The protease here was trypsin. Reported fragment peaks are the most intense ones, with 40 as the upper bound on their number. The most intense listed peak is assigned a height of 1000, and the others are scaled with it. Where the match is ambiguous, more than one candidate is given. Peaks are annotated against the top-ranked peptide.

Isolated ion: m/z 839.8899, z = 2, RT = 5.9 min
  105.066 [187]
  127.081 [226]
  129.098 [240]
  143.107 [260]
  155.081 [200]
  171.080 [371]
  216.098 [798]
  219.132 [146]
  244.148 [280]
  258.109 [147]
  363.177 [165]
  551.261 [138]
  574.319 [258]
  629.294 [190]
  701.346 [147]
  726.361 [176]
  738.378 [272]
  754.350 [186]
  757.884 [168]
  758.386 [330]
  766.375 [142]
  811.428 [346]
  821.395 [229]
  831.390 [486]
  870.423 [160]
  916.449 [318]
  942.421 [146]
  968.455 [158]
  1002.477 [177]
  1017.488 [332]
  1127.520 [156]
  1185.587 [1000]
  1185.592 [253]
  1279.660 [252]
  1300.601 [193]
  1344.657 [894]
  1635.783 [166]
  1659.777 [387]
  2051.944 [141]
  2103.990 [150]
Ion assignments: b2 (216.10), y6 (701.35), prec-NH3++ (831.39), y9 (916.45), y10 (1017.49), y12 (1185.59), y13 (1300.60)
Ranking:
- SQYDPATSGANSQQPK, 90%
Modified residues: none
Molecular formula: C69H107N21O28
Error: +3.5 ppm
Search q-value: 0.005
Order not shown by the fragments: S1-Q2, P5-A6, S8-A10, N11-K16